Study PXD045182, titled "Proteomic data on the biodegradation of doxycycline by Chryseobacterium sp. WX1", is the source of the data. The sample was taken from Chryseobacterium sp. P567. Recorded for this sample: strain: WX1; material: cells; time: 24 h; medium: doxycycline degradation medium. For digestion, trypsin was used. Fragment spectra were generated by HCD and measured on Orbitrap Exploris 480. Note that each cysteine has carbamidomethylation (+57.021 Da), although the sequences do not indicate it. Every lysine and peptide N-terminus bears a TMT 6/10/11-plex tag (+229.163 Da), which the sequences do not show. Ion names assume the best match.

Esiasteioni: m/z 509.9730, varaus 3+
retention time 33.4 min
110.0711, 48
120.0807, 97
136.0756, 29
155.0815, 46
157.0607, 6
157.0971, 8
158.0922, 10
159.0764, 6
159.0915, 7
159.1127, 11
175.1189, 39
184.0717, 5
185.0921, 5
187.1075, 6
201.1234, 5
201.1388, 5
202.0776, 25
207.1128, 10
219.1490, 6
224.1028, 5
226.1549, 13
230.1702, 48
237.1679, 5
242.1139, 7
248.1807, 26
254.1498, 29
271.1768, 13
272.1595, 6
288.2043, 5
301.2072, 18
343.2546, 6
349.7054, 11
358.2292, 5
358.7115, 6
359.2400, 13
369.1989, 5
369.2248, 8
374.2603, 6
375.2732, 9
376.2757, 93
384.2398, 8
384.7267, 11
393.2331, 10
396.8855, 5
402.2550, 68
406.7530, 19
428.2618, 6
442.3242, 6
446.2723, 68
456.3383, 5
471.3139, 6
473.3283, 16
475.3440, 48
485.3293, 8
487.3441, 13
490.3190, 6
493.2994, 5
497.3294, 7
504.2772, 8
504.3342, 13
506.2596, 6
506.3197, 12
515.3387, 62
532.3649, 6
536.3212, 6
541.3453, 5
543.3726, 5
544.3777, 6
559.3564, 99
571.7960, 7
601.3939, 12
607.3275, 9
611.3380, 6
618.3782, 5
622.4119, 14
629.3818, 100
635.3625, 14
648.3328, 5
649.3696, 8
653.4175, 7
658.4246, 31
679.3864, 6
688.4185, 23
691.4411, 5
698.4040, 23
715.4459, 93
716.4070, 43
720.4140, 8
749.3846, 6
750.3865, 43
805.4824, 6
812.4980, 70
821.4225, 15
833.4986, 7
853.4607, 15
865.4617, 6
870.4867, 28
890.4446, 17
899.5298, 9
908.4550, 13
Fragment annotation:
| m/z | ion |
|---|---|
| 175.12 | y1 +R |
| 288.20 | y2 +L |
| 359.24 | y3 +A |
| 446.27 | y4 +S |
| 559.36 | y5 +L |
| 658.42 | y6 +V |
| 715.45 | y7 +G |
| 358.23 | y7²⁺ |
| 812.50 | y8 +P |
| 406.75 | y8²⁺ |
| 899.53 | y9 +S |
| 301.21 | b1 +A |
| 402.26 | b2 +T |
| 515.34 | b3 +I |
| 629.38 | b4 +N |
| 716.41 | b5 +S |
| 870.49 | b7 +PG |
| 158.09 | y1-NH3 |
| 271.18 | y2-NH3 |
| 428.26 | y4-H2O |
| 541.35 | y5-H2O |
| 384.24 | b2-H2O |
| 497.33 | b3-H2O |
| 698.40 | b5-H2O |
| 853.46 | b7-NH3 |
| 374.26 | a2 |
| 487.34 | a3 |
| 688.42 | a5 |
| 155.08 | int PG |
| 157.10 | int GV |
| 159.08 | int SA |
| 185.09 | int SP |
| 201.12 | int LS |
| 224.10 | int SPG-H2O |
| 242.11 | int SPG |
| 254.15 | int PGV |
| 272.16 | int LSA |
| 230.17 | tag ion |
Peptide call: ATINSPGVLSALR - confident
Chemical formula: C64[13C]4H119N18[15N]O20
Monoisotopic mass: 1526.8983 Da
Precursor mass error: -0.8 ppm
Explained intensity: 56%
Cleavages seen: 12 of 12
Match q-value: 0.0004
Observed mass: 1526.897 Da
Peptide ends: one end was not made by the enzyme
Order not fixed by the main ion series: none